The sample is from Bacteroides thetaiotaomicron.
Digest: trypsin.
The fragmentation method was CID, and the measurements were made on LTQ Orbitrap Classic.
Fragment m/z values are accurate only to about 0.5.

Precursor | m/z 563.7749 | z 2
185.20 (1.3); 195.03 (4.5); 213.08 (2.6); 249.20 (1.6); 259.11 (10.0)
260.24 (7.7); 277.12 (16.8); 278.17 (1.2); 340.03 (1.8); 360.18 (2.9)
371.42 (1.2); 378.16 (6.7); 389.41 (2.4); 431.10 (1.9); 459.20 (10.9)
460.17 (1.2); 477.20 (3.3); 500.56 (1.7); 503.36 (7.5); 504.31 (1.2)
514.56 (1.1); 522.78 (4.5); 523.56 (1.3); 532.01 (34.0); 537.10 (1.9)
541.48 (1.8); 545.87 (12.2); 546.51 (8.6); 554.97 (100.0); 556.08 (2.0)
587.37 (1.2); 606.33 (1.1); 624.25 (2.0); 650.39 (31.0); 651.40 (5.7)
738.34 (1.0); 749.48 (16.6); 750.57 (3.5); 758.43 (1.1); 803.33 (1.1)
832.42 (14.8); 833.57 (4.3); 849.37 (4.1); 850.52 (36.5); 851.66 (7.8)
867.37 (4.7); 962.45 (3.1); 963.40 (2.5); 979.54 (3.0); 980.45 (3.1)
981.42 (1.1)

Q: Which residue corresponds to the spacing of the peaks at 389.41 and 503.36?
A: The step is 113.95; asparagine (N) has residue mass 114.04 and matches it.

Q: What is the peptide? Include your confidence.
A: {"M[Oxidation]ETVFNEIK": "99%"}

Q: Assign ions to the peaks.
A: b2-H2O = 259.11, y2 = 260.24, b2 = 277.12, b3-H2O = 360.18, b3 = 378.16, y3 = 389.41, b4-H2O = 459.20, b4-H2O+i = 460.17, b4 = 477.20, y4 = 503.36, y4+i = 504.31, prec-H2O²⁺ = 554.97, y5 = 650.39, y5+i = 651.40, b6 = 738.34, y6 = 749.48, y6+i = 750.57, y7-H2O = 832.42, b7-H2O = 849.37, y7 = 850.52, y7+i = 851.66, b7 = 867.37, y8 = 979.54, b8 = 980.45, b8+i = 981.42

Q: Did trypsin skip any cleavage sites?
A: No site was missed.

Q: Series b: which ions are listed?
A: b2, b3, b4, b6, b7 and b8.

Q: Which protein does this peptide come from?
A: DUF308 domain-containing protein (KHY35_16980, A0A943HST1), residues 1 to 9; it is shared, with other genes numbering 3.

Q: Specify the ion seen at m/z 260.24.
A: The signal at m/z 260.24 corresponds to y2, namely the last 2 residues (IK), charge 1+.